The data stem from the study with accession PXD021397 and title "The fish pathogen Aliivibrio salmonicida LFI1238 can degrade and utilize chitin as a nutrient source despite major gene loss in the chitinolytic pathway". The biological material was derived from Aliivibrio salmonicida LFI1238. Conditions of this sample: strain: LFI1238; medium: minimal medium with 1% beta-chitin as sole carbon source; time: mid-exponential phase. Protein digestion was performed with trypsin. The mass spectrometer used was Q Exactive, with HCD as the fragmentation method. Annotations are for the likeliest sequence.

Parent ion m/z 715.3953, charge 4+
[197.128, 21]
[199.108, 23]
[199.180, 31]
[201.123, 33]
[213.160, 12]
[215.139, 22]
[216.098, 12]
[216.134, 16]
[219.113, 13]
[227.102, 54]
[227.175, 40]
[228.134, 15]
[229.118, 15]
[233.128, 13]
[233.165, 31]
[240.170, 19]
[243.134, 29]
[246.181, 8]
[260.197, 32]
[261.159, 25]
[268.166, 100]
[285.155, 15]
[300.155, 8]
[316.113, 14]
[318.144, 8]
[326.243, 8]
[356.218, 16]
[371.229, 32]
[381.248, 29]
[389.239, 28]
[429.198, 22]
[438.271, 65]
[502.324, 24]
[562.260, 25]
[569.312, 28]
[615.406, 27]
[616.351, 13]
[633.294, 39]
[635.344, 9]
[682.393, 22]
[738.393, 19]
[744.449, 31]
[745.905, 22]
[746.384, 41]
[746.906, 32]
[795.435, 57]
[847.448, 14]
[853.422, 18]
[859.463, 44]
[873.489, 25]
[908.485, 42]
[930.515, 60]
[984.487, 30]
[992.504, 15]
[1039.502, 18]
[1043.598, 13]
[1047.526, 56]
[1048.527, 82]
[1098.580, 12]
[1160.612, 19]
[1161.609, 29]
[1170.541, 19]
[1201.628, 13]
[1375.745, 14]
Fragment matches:
199.108 → b2-NH3
216.134 → b2
243.134 → b5-H2O²⁺
260.197 → y2
300.155 → internal EIG
316.113 → internal GEE
356.218 → internal ELI
371.229 → y3-H2O
389.239 → y3
429.198 → internal EIGE
502.324 → y4
615.406 → y5
616.351 → b6
635.344 → y11²⁺
744.449 → y6
745.905 → b13²⁺
795.435 → b14²⁺
873.489 → y7
908.485 → b16²⁺
930.515 → y8
1043.598 → y9
Possible peptides:
1. SKGVMLTELFRVEVPEIGEELIEIK: 99%
Theoretical neutral mass: 2857.5511 Da
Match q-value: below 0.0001
From protein: Transcription termination/antitermination protein NusA (nusA, B6ENE1)
Location: 200-224
Organism: Aliivibrio salmonicida
Observed mass: 2857.552 Da